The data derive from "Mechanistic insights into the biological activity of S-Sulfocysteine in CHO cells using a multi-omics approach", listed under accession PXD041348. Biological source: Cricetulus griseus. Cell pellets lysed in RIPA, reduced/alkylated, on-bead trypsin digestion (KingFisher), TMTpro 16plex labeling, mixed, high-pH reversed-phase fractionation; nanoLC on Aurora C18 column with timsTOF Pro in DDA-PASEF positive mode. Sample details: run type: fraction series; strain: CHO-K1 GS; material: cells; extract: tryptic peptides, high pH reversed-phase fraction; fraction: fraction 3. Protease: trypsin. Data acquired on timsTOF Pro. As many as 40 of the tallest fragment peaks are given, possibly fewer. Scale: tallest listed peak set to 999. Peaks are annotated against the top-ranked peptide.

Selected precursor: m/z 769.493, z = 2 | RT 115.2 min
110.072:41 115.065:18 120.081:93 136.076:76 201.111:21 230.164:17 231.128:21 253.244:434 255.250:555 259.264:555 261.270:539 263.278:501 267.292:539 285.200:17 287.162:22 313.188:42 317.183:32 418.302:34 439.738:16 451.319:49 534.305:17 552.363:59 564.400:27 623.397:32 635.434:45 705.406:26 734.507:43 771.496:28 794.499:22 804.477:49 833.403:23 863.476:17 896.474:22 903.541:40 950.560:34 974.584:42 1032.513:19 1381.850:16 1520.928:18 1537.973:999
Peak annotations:
1537.973 prec
451.319 y(1)
804.477 b(5)
635.434 y(3)
734.507 y(4)
974.584 b(7)
903.541 b(6)
418.302 b(1)
564.400 y(2)
705.406 b(4)
Top candidate: [TMTpro]-LTGEVVALK[TMTpro]
Match probability: 0.90
Could also be: n/a
Theoretical neutral mass: 1536.9736 Da
Order taken from the database: T2-E4